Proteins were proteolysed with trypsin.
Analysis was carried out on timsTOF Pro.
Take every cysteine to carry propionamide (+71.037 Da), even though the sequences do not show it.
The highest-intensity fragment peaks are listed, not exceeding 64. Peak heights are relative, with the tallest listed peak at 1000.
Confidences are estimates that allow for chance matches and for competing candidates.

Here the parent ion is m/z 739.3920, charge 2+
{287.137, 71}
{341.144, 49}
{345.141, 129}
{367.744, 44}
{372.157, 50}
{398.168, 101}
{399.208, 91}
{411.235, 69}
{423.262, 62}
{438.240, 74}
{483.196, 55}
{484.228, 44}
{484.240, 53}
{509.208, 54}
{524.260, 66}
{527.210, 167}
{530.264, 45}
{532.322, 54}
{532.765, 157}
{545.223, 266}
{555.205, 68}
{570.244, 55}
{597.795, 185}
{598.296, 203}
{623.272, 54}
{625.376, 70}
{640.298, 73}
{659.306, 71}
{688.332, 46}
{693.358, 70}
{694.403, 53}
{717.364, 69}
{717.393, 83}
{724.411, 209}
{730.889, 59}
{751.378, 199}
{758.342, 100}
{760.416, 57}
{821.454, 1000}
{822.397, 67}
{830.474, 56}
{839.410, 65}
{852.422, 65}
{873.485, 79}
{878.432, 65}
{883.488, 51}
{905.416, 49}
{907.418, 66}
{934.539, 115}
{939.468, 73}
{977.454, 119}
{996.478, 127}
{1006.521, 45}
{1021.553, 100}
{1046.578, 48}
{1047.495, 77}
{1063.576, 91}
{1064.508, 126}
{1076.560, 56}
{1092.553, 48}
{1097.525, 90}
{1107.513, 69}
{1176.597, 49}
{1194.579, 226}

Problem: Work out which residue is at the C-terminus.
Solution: Lysine [K].

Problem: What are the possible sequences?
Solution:
#1 LGLPTGSTPLGCYK (prob. 0.99)

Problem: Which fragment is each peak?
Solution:
484.228,y3
597.795,y11++
598.296,y11++ 13C
751.378,y6
852.422,y7
939.468,y8
996.478,y9
1097.525,y10
1194.579,y11

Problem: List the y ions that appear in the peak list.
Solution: y3, y6, y7, y8, y9, y10 and y11.

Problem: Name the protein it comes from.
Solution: Glucosamine-6-phosphate deaminase 1 (GNPDA1, P46926), residues 37 to 50; the same sequence is also encoded elsewhere (other genes: 1).